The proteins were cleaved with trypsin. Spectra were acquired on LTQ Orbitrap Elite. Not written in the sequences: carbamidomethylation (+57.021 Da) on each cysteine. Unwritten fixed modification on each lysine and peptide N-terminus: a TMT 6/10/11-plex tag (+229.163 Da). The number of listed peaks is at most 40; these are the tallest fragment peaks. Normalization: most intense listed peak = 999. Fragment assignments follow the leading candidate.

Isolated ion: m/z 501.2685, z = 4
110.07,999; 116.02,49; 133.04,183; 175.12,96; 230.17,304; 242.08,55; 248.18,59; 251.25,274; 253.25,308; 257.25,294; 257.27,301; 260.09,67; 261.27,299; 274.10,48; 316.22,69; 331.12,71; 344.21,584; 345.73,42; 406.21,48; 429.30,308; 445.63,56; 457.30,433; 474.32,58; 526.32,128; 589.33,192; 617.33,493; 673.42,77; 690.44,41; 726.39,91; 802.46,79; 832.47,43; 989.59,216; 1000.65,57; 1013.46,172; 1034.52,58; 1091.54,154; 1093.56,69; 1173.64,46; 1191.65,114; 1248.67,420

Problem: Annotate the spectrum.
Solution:
mz,ion
110.07,immonium H
133.04,immonium C(cam)
175.12,y1
230.17,tag ion
242.08,int. GSD-H2O
260.09,int. GSD
274.10,int. SDA
316.22,a1
331.12,int. GSDA
344.21,b1
345.73,y4(2+)
406.21,b5(2+)
429.30,a2
457.30,b2
589.33,a3
617.33,b3
673.42,y4-NH3
690.44,y4
802.46,y5-NH3
989.59,y7
1013.46,b7
1173.64,y9-H2O
1191.65,y9
1248.67,y10

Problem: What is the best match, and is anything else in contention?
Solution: NICHGSDAVESAKR
ID confidence: 99%
Runners-up: none close

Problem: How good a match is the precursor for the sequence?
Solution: Error in ppm: -0.9 (calculated m/z 501.2690).

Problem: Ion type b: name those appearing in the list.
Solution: b1, b2, b3, b5 and b7.

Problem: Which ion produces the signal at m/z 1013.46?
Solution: That's b7 at m/z 1013.46, in other words the first 7 residues (NICHGSD), charge 1+.